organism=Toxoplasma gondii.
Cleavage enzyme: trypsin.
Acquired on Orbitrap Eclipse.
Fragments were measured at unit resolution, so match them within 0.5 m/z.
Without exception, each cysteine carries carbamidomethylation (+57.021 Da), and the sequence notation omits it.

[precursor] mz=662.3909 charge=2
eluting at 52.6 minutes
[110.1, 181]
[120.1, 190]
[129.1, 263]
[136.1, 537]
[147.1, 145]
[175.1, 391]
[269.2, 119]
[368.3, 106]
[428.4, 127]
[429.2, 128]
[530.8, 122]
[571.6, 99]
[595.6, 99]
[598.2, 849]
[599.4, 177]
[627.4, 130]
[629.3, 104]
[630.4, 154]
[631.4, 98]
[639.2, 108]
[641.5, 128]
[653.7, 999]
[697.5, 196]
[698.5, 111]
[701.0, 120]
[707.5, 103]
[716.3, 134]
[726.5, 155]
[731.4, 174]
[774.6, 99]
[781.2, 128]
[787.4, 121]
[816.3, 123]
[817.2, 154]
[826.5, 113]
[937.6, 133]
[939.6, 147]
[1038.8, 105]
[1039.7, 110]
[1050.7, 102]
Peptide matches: {"ERVLEVPNIVR": 0.99}
Monoisotopic mass: 1322.7670 Da | Mass error: +0.2 ppm | Share of listed intensity explained: 51% | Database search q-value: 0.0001 | Organism: Toxoplasma gondii | Precursor neutral mass: 1322.767 Da | Order not fixed by the main ion series: P7-N8
Fragment assignments: 175.1 y1, 269.2 b2-NH3, 368.3 b3-NH3, 598.2 y10++, 599.4 a5, 627.4 b5, 653.7 precursor-H2O++, 697.5 y6, 698.5 y6 isotope, 726.5 b6, 826.5 y7, 937.6 b8, 939.6 y8, 1038.8 y9, 1050.7 b9